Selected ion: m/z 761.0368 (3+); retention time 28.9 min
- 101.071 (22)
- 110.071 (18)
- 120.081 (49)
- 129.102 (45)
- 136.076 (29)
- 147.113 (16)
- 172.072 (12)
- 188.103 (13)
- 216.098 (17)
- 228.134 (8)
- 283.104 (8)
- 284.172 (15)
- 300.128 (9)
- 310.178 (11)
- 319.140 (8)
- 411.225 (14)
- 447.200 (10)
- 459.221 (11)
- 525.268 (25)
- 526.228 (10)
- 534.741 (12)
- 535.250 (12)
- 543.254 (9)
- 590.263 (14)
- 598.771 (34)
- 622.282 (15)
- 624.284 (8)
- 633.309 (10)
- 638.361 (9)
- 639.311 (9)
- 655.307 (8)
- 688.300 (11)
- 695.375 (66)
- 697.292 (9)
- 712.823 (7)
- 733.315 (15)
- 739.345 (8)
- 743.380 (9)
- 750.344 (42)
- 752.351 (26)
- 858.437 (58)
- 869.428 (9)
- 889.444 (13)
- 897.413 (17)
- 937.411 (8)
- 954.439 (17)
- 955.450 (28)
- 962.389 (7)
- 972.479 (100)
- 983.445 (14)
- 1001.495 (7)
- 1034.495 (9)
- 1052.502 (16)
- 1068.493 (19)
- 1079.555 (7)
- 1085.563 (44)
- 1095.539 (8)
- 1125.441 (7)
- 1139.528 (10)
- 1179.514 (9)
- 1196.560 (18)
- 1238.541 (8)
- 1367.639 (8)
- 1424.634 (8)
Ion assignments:
y1 +K	147.113
y2 +Y	310.178
y3 +T	411.225
y4 +N	525.268
y6 +GL	695.375
y7 +Y	858.437
y8 +N	972.479
y9 +L	1085.563
b2 +NT	216.098
b4 +KD	459.221
b5 +Y	622.282
b6 +Q	750.344
b7 +F	897.413
b8 +G	954.439
b9++ +N	534.741
b10++ +Q	598.771
b11++ +L	655.307
y1-H2O	129.102
y8-NH3	955.450
b6-NH3	733.315
b8-NH3	937.411
b9-NH3++	526.228
b10-NH3	1179.514
b10-NH3++	590.263
a2	188.103
int(GN)	172.072
int(LN)	228.134
int(FGN)	319.140
int(QFGN)	447.200
int(KDYQ)	535.250
imm. Q	101.071
imm. F	120.081
imm. Y	136.076
Candidate: NTKDYQFGNQLNYGLNTYK, 99%
Modifications: none
Elemental formula: C102H149N27O33
Calculated mass: 2280.0811 Da
Matched intensity: 71%
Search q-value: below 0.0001
Source protein: Transporter (Celly_0908, F0RDJ2)
Measured neutral mass: 2280.089 Da
Stretches of unproven order: N1-T2, K3-D4, G14-L15

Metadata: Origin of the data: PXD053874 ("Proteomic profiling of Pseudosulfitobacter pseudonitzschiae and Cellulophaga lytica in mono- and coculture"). The study's record names Cellulophaga lytica and Pseudosulfitobacter pseudonitzschiae. Conditions of this sample: material: cells from agar colonies; medium: RMAR agar (1.2% agar). For digestion, trypsin was used. Recorded with HCD fragmentation (instrument: Orbitrap Exploris 480).